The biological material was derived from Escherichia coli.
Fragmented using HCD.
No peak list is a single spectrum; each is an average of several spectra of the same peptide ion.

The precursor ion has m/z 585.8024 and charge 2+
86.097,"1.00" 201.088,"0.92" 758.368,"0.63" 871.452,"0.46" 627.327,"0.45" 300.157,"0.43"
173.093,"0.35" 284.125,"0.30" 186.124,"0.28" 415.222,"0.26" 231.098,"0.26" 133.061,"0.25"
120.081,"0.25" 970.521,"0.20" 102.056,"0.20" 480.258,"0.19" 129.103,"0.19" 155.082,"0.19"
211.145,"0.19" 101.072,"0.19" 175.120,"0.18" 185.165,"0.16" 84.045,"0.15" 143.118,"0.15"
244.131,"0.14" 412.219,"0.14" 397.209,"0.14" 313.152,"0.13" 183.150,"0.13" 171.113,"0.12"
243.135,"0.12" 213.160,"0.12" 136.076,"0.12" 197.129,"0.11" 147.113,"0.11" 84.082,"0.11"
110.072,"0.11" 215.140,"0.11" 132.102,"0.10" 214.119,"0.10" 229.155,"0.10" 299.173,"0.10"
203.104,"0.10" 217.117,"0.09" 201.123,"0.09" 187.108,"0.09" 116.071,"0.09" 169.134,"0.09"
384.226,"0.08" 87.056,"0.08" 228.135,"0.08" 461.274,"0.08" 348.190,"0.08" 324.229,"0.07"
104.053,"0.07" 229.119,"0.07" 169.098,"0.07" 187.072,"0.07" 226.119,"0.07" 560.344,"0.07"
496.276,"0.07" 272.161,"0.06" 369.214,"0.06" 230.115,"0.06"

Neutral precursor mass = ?
The expression (m/z − 1.00728) × 2 evaluates to 1169.590 Da.

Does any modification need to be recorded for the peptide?
No reportable modification.

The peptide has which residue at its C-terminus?
Arginine (R)

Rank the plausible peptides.
AEVLMFYAAR - 99%

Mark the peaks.
imm. E-H2O 84.045, imm. L/I 86.097, imm. E 102.056, imm. M 104.053, imm. F 120.081, imm. Y 136.076, a2+ 173.093, y1+ 175.120, int(VL-CO) 185.165, b2+ 201.088, int(EV-CO) 201.123, int(VL) 213.160, int(EV) 229.119, a3+ 272.161, b3+ 300.157, y4+ 480.258, y5+ 627.327, y6+ 758.368, y7+ 871.452, y8+ 970.521

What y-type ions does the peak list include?
y1, y4, y5, y6, y7 and y8.